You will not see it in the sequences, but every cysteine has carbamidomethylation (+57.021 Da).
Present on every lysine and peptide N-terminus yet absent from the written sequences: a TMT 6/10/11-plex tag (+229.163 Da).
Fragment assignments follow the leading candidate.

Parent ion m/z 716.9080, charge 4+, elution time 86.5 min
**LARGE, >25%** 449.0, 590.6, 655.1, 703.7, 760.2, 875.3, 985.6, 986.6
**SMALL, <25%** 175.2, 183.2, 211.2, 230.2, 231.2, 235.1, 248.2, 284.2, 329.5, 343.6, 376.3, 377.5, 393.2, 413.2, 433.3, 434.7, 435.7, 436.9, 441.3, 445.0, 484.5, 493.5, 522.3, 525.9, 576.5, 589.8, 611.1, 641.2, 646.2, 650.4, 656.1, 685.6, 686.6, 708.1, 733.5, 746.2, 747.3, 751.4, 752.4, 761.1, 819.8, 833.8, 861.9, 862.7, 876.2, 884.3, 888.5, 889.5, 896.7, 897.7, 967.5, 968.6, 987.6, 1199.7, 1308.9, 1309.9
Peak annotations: y1 +R at 175.2; y3 +AF at 393.2; y4 +E at 522.3; y5 +Q at 650.4; y6 +T at 751.4; y7 +H at 888.5; y7++ at 445.0; y8 +P at 985.6; y8++ at 493.5; y10 +TI at 1199.7; b2 +VK at 686.6; b4 +PL at 896.7; b4++ at 449.0; b6++ +PG at 525.9; b7++ +E at 590.6; b8 +E at 1308.9; b8++ at 655.1; b9++ +P at 703.7; b10++ +L at 760.2; b11++ +F at 833.8; b12++ +T at 884.3; y6-H2O at 733.5; y8-H2O at 967.5; y8-NH3 at 968.6; b12-H2O++ at 875.3; y6 isotope at 752.4; y7 isotope at 889.5; b4 isotope at 897.7; y8 isotope at 986.6; b8 isotope at 1309.9
Candidate: VKPLPGEEPLFTIPHTQEAFR
Estimated confidence: 99%
PTMs: only the fixed ones | Calculated mass: 2863.6002 Da | Intensity explained: 71% | Backbone bonds with an ion: 16 of 20 | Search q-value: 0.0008

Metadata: The sample under study is from Homo sapiens. Digestion was done with trypsin. Mass spectrometer: Orbitrap Fusion. Fragmentation method: HCD. Fragment masses are of low resolution, good to about 0.5 m/z.